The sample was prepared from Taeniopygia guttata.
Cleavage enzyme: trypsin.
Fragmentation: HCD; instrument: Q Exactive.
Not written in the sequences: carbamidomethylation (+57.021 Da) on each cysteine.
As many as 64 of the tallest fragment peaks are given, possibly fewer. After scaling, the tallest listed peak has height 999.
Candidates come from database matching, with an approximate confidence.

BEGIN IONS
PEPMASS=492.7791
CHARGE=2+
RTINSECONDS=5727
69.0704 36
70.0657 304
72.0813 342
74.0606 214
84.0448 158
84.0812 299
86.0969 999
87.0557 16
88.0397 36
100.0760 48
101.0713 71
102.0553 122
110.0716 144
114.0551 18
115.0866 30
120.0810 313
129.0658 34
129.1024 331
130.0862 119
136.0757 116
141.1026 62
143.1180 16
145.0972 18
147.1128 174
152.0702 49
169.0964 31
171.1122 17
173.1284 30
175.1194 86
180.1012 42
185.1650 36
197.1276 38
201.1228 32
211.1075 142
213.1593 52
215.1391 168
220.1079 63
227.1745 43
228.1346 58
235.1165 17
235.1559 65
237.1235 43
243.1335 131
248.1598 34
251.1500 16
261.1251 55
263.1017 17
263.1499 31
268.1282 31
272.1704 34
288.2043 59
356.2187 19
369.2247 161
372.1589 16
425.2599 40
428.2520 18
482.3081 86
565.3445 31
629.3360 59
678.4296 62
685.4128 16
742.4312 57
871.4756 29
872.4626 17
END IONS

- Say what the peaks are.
  y1 +R at 175.12; y2 +P at 272.17; y3 +P at 369.22; y4 +L at 482.31; y5 +M[Oxidation] at 629.34; y6 +L at 742.43; y7 +E at 871.48; b2 +IE at 243.13; b3 +L at 356.22; y5-CH4SO at 565.34; y6-CH4SO at 678.43; a2 at 215.14; P immonium at 70.07; E-H2O immonium at 84.04; L/I immonium at 86.10; E immonium at 102.06

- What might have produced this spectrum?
  IELM[Oxidation]LPPR
Chance of being right: 99%

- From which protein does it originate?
  Mitochondrial pyruvate carrier (MPC2, A0A674H5G1), residues 19 to 26.

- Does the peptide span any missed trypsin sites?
  No site was missed.

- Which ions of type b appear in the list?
  b2 and b3.

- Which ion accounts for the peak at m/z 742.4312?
  Identity of m/z 742.4312: y6 - the last 6 residues (LMLPPR), charge 1+.